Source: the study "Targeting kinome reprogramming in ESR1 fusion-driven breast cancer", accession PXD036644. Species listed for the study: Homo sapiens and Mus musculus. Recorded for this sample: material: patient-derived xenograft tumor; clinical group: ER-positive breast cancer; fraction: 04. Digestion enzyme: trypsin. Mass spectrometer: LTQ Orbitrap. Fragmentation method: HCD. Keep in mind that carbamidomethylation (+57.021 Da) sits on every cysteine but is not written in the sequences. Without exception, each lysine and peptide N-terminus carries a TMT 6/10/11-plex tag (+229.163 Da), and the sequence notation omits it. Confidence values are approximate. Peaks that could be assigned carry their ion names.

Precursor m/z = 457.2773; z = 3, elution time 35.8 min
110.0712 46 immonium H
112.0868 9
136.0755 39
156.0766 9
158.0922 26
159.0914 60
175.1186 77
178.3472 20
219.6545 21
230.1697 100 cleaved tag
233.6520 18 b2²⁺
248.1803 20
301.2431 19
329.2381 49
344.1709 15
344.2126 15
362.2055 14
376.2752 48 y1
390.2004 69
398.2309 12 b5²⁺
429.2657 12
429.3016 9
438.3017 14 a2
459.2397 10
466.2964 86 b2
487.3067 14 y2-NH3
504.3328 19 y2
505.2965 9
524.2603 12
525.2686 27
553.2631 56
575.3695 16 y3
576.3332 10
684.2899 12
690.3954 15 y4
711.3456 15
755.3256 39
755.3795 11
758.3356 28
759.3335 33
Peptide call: HVLTDAQK
Confidence: high, 95%
Competing matches: none found
Mods: only the fixed ones; Molecular formula: C55[13C]8H106N14[15N]2O17; Monoisotopic mass: 1368.8131 Da; Precursor mass error: -2.2 ppm; Share of listed intensity explained: 34%; From protein: ATP-dependent DNA helicase Q1 (RECQL, P46063); Position in protein: 260-267; Neutral mass: 1368.810 Da; Specificity: one end was not made by the enzyme